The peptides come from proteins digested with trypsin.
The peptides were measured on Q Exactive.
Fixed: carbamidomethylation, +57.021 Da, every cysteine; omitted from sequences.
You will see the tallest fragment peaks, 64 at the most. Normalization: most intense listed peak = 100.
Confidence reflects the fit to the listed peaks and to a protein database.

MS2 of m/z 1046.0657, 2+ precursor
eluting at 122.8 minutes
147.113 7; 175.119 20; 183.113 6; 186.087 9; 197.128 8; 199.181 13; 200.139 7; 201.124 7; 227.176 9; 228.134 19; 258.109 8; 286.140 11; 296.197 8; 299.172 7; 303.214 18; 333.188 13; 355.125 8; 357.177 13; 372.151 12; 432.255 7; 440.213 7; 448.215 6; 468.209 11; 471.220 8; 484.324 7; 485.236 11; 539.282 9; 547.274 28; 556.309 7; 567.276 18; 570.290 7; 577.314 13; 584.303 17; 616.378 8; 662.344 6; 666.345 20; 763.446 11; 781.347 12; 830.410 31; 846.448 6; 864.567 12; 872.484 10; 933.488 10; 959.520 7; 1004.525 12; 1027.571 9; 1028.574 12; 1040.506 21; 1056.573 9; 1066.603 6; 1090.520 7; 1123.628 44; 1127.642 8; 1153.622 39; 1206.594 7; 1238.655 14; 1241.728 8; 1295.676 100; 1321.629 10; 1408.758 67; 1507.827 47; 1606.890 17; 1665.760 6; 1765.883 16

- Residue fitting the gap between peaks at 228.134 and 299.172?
  The residue matching the gap of 71.038 is alanine (A), residue mass 71.037.

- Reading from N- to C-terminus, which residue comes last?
  Arginine, R.

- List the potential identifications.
  LNAGEVVIGDGGFVFALEKR
Chance of being right: 0.99
Alternatives: none close

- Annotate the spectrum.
  m/z 175.119: y1
m/z 303.214: y2
m/z 432.255: y3
m/z 616.378: y5
m/z 763.446: y6
m/z 1066.603: y9
m/z 1123.628: y10
m/z 1238.655: y11
m/z 1295.676: y12
m/z 1408.758: y13
m/z 1507.827: y14
m/z 1606.890: y15
m/z 228.134: b2
m/z 299.172: b3
m/z 485.236: b5
m/z 584.303: b6
m/z 468.209: b5-NH3
m/z 567.276: b6-NH3
m/z 666.345: b7-NH3
m/z 200.139: a2
m/z 556.309: a6
m/z 186.087: int NA
m/z 258.109: int AGE
m/z 286.140: int GEV
m/z 357.177: int AGEV
m/z 372.151: int NAGE

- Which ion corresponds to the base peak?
  It is y12 at m/z 1295.676: the last 12 residues (GDGGFVFALEKR), charge 1+.

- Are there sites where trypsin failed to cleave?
  Yes: after K19 (1 in all).

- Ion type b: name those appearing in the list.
  b2, b3, b5 and b6.

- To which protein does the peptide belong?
  Hcy-binding domain-containing protein (A0A8C4IDY6), residues 12 to 31; number of other genes with the same peptide: 5.